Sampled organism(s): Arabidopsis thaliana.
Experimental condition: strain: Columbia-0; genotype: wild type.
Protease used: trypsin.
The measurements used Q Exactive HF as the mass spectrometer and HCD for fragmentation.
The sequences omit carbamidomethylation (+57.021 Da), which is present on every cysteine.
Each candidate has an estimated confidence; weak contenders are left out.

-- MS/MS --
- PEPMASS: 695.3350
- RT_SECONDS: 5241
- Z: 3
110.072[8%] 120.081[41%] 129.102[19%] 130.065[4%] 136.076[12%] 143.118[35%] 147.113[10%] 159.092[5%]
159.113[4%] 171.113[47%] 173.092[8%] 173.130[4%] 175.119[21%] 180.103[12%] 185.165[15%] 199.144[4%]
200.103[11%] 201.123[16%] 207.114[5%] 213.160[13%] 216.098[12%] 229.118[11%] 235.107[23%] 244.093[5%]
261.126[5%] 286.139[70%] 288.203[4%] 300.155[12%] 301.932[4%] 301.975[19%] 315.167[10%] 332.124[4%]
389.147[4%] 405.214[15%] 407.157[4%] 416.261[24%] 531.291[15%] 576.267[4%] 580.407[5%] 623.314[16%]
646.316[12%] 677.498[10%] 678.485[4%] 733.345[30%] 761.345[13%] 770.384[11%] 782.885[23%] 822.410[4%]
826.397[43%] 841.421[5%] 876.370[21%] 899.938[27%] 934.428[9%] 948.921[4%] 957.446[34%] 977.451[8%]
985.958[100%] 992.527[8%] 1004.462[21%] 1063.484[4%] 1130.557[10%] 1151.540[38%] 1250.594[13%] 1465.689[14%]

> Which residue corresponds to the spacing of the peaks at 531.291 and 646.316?
The residue matching the gap of 115.025 is aspartate (D), residue mass 115.027.

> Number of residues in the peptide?
It contains 18 residues.

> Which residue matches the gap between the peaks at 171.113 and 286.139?
Spacing 115.026 -> aspartate (D), residue mass 115.027.

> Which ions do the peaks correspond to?
985.96	y17 2+
286.14	b3
171.11	b2
826.40	y14 2+
120.08	Imm-F
1151.54	y9
143.12	a2
957.45	y16 2+
733.35	y12 2+
899.94	y15 2+
416.26	y3
235.11	int(FS)
782.89	y13 2+
876.37	y7
175.12	y1
1004.46	y8
531.29	y4
1465.69	y12
1250.59	y10
761.35	y6
216.10	int(SQ)
646.32	y5
315.17	int(VSQ)
977.45	y17-NH3 2+
207.11	int(FS-CO)
244.09	int(DQ)
407.16	int(GDFS)
288.20	y2
576.27	y9 2+

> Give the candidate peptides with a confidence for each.
IGDFSVSQVFKDDDDQLR
Chance of being right: 99%

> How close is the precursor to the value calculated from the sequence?
Calculated m/z: 695.3359; error: -1.3 ppm.